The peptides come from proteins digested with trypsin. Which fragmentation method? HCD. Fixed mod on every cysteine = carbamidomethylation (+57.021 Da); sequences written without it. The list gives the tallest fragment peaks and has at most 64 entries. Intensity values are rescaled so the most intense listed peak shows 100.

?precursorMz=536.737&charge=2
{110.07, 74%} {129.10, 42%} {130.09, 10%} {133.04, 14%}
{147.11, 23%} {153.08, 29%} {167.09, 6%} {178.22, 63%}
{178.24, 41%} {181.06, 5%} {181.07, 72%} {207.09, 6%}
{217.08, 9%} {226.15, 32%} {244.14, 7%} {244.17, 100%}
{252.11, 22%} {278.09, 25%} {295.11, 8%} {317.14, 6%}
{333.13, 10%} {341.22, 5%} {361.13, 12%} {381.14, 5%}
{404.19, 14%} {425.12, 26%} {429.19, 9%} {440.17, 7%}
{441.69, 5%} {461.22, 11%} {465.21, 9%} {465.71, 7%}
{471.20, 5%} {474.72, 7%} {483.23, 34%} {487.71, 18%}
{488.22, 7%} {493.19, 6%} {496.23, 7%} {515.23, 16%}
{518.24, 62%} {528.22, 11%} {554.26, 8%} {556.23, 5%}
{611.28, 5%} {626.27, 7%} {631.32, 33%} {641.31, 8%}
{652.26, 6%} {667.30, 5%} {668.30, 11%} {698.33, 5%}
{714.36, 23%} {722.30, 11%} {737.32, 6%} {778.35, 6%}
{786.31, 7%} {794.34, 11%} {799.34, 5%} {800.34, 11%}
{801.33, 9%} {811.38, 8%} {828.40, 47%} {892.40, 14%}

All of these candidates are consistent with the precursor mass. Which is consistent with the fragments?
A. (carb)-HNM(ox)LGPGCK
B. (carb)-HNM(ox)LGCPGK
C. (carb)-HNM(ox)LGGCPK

(carb)-HNM(ox)LGGCPK, labeled C.

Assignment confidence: probable
Annotated peaks:
110.07 → imm H
129.10 → y1-H2O
130.09 → y1-NH3
133.04 → imm C(cam)
147.11 → y1
153.08 → a1
181.07 → b1
226.15 → y2-H2O
244.17 → y2
278.09 → b2-NH3
295.11 → b2
404.19 → y3
425.12 → b3-NH3
461.22 → y4
518.24 → y5
528.22 → p-NH3 2+
631.32 → y6
714.36 → y7-CH4SO
778.35 → y7
828.40 → y8-CH4SO
892.40 → y8